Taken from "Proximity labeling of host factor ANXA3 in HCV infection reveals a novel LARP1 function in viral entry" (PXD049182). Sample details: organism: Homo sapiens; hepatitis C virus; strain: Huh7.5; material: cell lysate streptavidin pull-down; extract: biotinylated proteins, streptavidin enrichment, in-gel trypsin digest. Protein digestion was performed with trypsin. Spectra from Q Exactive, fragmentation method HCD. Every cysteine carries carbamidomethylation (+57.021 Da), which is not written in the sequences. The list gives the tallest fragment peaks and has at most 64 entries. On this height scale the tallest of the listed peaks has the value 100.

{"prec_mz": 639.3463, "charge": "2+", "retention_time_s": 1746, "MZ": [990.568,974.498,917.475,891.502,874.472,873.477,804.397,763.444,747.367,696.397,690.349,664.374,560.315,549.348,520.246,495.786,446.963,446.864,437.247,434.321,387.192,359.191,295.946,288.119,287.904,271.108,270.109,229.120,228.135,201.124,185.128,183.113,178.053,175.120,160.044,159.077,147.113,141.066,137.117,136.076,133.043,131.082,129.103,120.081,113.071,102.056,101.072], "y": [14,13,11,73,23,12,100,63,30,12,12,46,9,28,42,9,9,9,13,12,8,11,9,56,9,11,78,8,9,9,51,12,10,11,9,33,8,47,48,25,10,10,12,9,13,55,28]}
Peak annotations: 270.109 -> b3-H2O | 891.502 -> y7 | 763.444 -> y6 | 288.119 -> b3 | 102.056 -> imm. E | 185.128 -> y1 | 141.066 -> b2-H2O | 664.374 -> y5 | 159.077 -> b2 | 101.072 -> imm. Q | 549.348 -> y4 | 874.472 -> y7-NH3 | 990.568 -> y8 | 437.247 -> y7-H2O 2+ | 434.321 -> y3 | 359.191 -> a4 | 131.082 -> a2 | 201.124 -> int(EV-CO) | 228.135 -> int(VQ) | 495.786 -> y8 2+ | 560.315 -> y9 2+ | 229.120 -> int(EV) | 387.192 -> b4
Candidate: GTEVQVDDIK[+8.0142]R[+10.0083] - 0.99
Calculated monoisotopic mass: 1276.6742 Da
Mass error: +3.0 ppm
Cleavages seen: 8 of 10
Protein: RuvB-like 2 (RUVBL2, Q9Y230)
Residues: 418-428
Measured neutral mass: 1276.678 Da